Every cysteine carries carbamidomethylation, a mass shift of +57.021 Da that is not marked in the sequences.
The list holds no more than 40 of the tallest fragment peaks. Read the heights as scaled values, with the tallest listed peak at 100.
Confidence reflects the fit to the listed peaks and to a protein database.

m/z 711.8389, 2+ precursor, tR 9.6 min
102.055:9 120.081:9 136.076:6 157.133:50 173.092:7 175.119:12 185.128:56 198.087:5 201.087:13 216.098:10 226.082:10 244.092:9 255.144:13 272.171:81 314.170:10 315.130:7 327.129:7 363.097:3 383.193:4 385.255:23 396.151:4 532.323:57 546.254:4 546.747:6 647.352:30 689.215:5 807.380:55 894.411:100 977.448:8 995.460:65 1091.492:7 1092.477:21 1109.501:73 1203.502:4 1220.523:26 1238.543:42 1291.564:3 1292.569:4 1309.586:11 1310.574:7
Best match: LAENTSCDFLPR
Certainty: 0.99
Runners-up: none
Backbone bonds with an ion: 11 of 11
Precursor neutral mass: 1421.663 Da
Labelled peaks: 102.055 imm(E), 120.081 imm(F), 157.133 a2, 173.092 AE-CO internal, 175.119 y1, 185.128 b2, 198.087 NT-H2O internal, 201.087 AE internal, 216.098 NT internal, 226.082 EN-H2O internal, 244.092 EN internal, 255.144 y2-NH3, 272.171 y2, 314.170 b3, 315.130 AEN internal, 363.097 SCD internal, 385.255 y3, 532.323 y4, 546.254 y9-H2O²⁺, 546.747 y9-NH3²⁺, 647.352 y5, 807.380 y6, 894.411 y7, 977.448 y8-H2O, 995.460 y8, 1091.492 y9-H2O, 1092.477 y9-NH3, 1109.501 y9, 1220.523 y10-H2O, 1238.543 y10, 1291.564 y11-H2O, 1292.569 y11-H2O M+1, 1309.586 y11

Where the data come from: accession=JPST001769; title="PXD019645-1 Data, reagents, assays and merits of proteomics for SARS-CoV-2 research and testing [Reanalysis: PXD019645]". Proteins were proteolysed with trypsin. These spectra were measured on Orbitrap Fusion Lumos.